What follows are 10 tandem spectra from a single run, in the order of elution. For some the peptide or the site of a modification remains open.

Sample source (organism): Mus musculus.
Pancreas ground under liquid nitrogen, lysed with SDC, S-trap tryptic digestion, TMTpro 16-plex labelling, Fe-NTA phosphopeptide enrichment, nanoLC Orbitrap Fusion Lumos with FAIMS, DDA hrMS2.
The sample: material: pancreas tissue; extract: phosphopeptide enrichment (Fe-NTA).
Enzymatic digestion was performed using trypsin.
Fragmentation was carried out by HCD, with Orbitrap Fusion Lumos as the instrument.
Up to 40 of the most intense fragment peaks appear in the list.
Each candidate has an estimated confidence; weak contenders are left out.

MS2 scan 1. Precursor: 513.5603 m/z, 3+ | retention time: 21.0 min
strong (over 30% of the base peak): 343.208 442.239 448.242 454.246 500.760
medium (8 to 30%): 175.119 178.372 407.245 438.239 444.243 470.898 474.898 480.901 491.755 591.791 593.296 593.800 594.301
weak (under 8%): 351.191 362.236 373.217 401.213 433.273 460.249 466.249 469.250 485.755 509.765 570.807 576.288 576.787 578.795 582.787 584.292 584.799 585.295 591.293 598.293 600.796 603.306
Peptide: (tmtpro)-GAS(ph)SREGS(ph)PAR (0.50); alternatively (tmtpro)-GASS(ph)REGS(ph)PAR (0.40)
The site of the modification is ambiguous.
Measured neutral mass: 1537.659 Da
Peak identities, taking the likeliest candidate:
343.21 y3
175.12 y1
480.90 parent-H3PO4 3+
433.27 b2
373.22 b5-H3PO4 2+
466.25 b7-H3PO4 2+
469.25 y5-H3PO4
598.29 y6-H3PO4
362.24 b1

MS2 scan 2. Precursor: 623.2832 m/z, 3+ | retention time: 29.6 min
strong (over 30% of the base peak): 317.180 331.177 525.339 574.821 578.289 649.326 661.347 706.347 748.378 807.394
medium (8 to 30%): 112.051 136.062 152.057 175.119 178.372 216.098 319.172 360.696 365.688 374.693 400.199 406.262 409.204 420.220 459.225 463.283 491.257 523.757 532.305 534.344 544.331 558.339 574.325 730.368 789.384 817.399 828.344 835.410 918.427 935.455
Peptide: (tmtpro)-TGS(ph)ESSQTGASATSGR (0.99)
Mods: a TMTpro tag on the N-terminus and phosphorylation on S3
Bond coverage: 11 of 15
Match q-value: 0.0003
Measured neutral mass: 1866.828 Da
Peak identities:
706.35 y8
807.39 y9
578.29 y6
661.35 b4-H3PO4
748.38 b5-H3PO4
649.33 y7
491.26 y5
420.22 y4
835.41 b6-H3PO4
175.12 y1
406.26 b1
532.31 b3-H3PO4
463.28 b2
216.10 int. SQ
828.34 b5-H2O
789.38 y9-H2O
935.46 y10
319.17 y3
918.43 y10-NH3
459.23 y10-H2O 2+

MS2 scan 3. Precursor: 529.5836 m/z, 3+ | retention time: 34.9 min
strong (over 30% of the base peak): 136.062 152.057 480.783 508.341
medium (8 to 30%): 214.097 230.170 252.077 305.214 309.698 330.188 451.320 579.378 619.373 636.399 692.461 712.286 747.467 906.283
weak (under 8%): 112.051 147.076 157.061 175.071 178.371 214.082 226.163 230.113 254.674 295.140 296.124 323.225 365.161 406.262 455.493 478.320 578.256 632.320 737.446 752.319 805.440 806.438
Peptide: none found
Measured neutral mass: 1585.729 Da

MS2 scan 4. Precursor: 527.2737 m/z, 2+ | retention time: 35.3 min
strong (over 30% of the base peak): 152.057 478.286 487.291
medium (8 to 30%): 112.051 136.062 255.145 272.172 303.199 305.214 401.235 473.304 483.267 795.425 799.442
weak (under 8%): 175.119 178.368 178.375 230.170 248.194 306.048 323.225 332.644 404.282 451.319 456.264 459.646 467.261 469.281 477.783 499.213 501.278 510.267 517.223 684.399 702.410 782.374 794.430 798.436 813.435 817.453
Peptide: unassigned
Measured neutral mass: 1052.533 Da

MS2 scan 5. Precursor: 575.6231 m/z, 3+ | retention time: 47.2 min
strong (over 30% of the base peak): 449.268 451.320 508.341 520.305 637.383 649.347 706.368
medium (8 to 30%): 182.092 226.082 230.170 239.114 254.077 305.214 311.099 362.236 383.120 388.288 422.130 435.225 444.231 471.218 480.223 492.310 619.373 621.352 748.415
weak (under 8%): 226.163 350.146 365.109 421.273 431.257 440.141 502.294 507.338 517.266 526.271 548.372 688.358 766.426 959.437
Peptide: none found
Measured neutral mass: 1723.847 Da

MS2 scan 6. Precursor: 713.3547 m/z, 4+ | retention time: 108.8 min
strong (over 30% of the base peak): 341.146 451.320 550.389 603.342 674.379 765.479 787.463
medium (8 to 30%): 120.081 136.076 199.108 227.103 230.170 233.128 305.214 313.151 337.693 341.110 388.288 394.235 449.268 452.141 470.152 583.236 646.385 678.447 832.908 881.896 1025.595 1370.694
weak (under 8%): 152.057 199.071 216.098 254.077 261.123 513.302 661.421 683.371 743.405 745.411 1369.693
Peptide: (tmtpro)-GSPGALSS(ph)DSELPENPYSQVK(tmtpro) (0.40); alternatively (tmtpro)-GSPGALSSDS(ph)ELPENPYSQVK(tmtpro) (0.35); alternatively (tmtpro)-GSPGALS(ph)SDSELPENPYSQVK(tmtpro) (0.20)
The site of the modification is ambiguous.
Measured neutral mass: 2849.390 Da
Peak identities, taking the likeliest candidate:
451.32 y1
674.38 b5
787.46 b6
341.15 int. PEN
550.39 y2
765.48 y4
603.34 b4
449.27 b2
227.10 int. PE
233.13 int. PY-CO
1025.60 y6
678.45 y3
305.21 intact tag
646.39 a5
313.15 int. SPGA
199.11 int. PE-CO
136.08 imm. Y
683.37 y9 2+
661.42 y3-NH3
513.30 y6 2+
216.10 int. SQ
261.12 int. PY

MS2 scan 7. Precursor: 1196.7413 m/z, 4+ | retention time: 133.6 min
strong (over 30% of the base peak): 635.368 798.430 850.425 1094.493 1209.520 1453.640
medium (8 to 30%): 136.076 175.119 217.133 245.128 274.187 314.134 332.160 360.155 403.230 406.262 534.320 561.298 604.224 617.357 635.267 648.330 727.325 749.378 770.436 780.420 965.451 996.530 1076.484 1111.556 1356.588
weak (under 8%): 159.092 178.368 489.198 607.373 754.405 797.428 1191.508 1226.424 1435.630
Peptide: (tmtpro)-TQTYPTDWS(ph)DDESNNPFSSTDANGDSNPFDEDTTSGTEVR (0.20); alternatively (tmtpro)-TQTYPTDWSDDESNNPFS(ph)STDANGDSNPFDEDTTSGTEVR (0.15); alternatively (tmtpro)-TQTYPTDWSDDESNNPFSS(ph)TDANGDSNPFDEDTTSGTEVR (0.15); alternatively (tmtpro)-TQTYPTDWSDDES(ph)NNPFSSTDANGDSNPFDEDTTSGTEVR (0.15)
The site of the modification is ambiguous.
Measured neutral mass: 4782.936 Da
Peak identities, taking the likeliest candidate:
798.43 b4
1453.64 y13
635.37 b3
1209.52 y11
850.43 y8
1094.49 y10
648.33 y6
965.45 y9
1111.56 b7
770.44 a4
561.30 y5
780.42 b4-H2O
217.13 int. PF-CO
274.19 y2
749.38 y7
534.32 b2
617.36 b3-H2O
360.16 int. PFD
1356.59 y12
175.12 y1
727.33 y13 2+
406.26 b1
136.08 imm. Y
245.13 int. PF
996.53 b6
604.22 int. PFDED
1076.48 y10-H2O
314.13 int. PTD
635.27 int. PFSSTD
403.23 y3
332.16 int. PFS
607.37 a3
489.20 int. PFDE
159.09 imm. W
1191.51 y11-H2O
1435.63 y13-H2O

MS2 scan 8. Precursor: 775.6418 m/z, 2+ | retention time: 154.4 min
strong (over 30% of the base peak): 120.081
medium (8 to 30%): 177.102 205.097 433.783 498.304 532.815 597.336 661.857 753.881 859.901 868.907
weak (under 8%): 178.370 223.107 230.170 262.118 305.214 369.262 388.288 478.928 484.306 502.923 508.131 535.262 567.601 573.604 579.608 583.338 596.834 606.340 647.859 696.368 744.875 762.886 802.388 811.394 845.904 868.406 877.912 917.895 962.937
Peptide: unknown
Measured neutral mass: 1549.269 Da

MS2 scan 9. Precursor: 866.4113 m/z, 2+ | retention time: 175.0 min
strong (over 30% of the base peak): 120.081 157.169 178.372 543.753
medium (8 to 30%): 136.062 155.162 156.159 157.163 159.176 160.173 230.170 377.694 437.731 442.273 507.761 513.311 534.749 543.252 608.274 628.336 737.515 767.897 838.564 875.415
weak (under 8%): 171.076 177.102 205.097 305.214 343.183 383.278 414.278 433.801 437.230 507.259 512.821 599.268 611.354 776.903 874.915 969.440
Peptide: unknown
Measured neutral mass: 1730.808 Da

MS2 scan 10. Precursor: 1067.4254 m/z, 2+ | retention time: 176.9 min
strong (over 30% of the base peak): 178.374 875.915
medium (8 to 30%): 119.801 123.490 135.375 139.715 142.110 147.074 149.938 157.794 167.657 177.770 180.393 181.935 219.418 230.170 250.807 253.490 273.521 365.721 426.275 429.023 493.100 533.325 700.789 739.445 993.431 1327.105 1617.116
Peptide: no reliable match
Measured neutral mass: 2132.836 Da